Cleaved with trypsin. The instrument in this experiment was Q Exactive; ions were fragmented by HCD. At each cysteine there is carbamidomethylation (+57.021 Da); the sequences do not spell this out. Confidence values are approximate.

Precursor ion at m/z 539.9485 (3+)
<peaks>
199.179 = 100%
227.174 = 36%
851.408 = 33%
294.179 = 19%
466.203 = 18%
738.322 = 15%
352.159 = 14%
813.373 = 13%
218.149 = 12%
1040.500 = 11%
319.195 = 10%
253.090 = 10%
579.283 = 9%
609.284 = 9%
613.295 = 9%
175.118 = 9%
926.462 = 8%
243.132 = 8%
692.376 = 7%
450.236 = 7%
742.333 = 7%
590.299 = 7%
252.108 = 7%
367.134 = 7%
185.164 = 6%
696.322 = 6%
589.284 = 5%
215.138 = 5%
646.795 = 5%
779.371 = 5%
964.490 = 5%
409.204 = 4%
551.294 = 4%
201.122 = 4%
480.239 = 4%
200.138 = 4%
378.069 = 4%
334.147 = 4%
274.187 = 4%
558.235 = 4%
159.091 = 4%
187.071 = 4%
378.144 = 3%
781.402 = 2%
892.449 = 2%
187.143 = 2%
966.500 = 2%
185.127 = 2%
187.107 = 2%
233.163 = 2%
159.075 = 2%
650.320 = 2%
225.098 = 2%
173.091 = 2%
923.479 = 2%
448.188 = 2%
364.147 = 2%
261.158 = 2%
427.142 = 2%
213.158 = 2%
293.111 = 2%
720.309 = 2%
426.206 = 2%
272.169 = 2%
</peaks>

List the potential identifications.
  LIVDHNIAEYMTAK (prob. 99%)

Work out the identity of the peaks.
m/z 173.09: int(TA)
m/z 185.13: int(IA)
m/z 185.16: int(IV-CO)
m/z 199.18: a(2)
m/z 200.14: y(2)-H2O
m/z 201.12: y(2)-NH3
m/z 213.16: int(IV)
m/z 218.15: y(2)
m/z 225.10: int(DH-CO)
m/z 227.17: b(2)
m/z 252.11: int(HN)
m/z 253.09: int(DH)
m/z 293.11: int(EY)
m/z 319.20: y(3)
m/z 352.16: int(VDH)
m/z 364.15: int(AEY)
m/z 367.13: int(DHN)
m/z 450.24: y(4)
m/z 466.20: int(VDHN)
m/z 589.28: y(10)++
m/z 613.30: y(5)
m/z 646.80: y(11)++
m/z 650.32: b(11)++
m/z 692.38: b(6)
m/z 696.32: y(12)++
m/z 742.33: y(6)
m/z 813.37: y(7)
m/z 926.46: y(8)
m/z 1040.50: y(9)

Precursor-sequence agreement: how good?
Since the calculated m/z is 539.9484, the error works out to +0.3 ppm.

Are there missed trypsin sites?
Count: 0.